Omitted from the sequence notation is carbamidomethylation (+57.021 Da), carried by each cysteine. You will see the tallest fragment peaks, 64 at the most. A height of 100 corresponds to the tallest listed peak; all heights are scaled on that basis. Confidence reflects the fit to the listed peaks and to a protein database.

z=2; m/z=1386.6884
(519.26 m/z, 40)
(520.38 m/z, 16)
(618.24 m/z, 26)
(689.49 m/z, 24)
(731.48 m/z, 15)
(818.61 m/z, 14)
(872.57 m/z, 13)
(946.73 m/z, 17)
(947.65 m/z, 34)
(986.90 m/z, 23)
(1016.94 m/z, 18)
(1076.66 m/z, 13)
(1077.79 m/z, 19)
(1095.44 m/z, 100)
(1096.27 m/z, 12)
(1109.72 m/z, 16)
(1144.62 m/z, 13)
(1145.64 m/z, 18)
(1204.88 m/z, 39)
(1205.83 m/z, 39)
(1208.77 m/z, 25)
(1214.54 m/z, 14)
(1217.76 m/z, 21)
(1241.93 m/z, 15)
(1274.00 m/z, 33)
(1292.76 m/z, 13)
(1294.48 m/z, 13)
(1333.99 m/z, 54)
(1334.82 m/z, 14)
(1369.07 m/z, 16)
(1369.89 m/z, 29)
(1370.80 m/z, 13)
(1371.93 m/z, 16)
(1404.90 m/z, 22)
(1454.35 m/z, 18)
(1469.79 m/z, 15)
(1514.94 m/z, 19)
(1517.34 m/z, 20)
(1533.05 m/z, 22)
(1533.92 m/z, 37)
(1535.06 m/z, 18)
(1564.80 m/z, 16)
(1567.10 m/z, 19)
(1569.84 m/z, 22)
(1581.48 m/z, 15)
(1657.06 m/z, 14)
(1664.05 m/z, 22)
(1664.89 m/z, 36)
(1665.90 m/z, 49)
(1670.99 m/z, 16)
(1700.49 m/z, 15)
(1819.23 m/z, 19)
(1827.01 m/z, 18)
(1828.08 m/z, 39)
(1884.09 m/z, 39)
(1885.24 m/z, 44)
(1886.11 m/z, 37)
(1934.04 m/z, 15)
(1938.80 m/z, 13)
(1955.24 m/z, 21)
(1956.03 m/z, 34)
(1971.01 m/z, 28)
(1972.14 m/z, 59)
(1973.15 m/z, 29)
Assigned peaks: 519.26 -> y4, 520.38 -> y4 isotope, 731.48 -> b6 or y6, 818.61 -> y7, 946.73 -> b9, 947.65 -> y8, 1076.66 -> y9, 1095.44 -> y19^2+, 1109.72 -> b10, 1204.88 -> y10, 1274.00 -> y22^2+, 1333.99 -> y11, 1334.82 -> y11 isotope, 1404.90 -> y12, 1514.94 -> y13-18, 1533.05 -> y13, 1664.05 -> y14, 1827.01 -> y15, 1884.09 -> y16, 1885.24 -> y16 isotope, 1955.24 -> b17, 1971.01 -> y17
Possible peptides:
1. ILLEDFASGYMQAEKEESLVFPQK, 0.99
Modifications: none | Elemental formula: C126H194N28O40S | Theoretical neutral mass: 2771.3728 Da | Bond coverage: 14 of 23 | Protein: Surfactin synthase subunit 2 (srfAB, Q04747) | Protein positions: 3262-3285 | Organism: Bacillus subtilis | Order taken from the database: L3-D5, F6-A7, S18-V20, F21-K24

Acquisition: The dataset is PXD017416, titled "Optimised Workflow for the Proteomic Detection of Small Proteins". In terms of species, the sample is from Bacillus subtilis subsp. subtilis str. 168. Experimental condition: strain: 168 trp+; material: cells; extract: trypsin digest; method: LTQ Orbitrap Elite, CID. Digested with trypsin. Fragmentation mode: CID. MS2 resolution: low (0.5 m/z tolerance).